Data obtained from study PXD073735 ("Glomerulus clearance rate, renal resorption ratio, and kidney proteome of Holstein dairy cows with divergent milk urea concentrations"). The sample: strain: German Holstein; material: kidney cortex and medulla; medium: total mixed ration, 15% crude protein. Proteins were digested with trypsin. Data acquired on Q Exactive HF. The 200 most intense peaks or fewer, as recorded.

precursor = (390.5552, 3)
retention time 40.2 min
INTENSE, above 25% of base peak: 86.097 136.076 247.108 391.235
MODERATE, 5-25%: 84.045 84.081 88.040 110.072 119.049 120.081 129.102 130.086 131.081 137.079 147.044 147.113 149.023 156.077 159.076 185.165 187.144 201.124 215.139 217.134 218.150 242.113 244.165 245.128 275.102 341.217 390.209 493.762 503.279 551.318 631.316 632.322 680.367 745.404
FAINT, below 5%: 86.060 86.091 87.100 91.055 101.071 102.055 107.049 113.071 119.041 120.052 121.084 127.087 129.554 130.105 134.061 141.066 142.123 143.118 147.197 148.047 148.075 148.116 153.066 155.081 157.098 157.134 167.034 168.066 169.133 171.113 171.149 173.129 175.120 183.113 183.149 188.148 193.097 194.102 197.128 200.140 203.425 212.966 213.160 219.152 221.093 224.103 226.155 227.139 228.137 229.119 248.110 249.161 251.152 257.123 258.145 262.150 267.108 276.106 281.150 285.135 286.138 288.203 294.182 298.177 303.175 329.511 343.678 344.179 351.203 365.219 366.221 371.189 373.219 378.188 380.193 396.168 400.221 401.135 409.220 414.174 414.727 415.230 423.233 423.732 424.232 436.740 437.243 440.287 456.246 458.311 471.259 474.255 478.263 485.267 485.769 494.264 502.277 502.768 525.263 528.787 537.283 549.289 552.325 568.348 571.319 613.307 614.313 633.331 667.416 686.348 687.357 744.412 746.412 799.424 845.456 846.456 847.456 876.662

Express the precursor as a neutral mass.
Taking the proton mass 1.00728 off the m/z and then multiplying by 3 gives 1168.644 Da.

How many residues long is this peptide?
Residues: 11.

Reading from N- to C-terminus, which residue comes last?
Lysine (K)

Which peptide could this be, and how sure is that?
LTGVIHVDTSK
Reliability: 98%

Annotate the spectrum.
147.11 y1, 549.29 y5, 686.35 y6, 343.68 y6^2+, 799.42 y7, 400.22 y7^2+, 478.26 y9^2+, 528.79 y10^2+, 215.14 b2, 129.10 y1-H2O, 130.09 y1-NH3, 197.13 b2-H2O, 187.14 a2, 244.17 a3, 258.15 int. TGV, 84.08 imm K-NH3, 86.10 imm L/I, 88.04 imm D, 110.07 imm H, 87.10 imm L/I isotope, 130.11 y1-H2O isotope, 188.15 a2 isotope, 344.18 y6^2+ isotope
Probable second peptide in the scan: YGTTLEHFAK (3+, m/z 389.53): 218.15 y2, 221.09 b2, 365.22 y3, 502.28 y4, 631.32 y5, 845.46 y7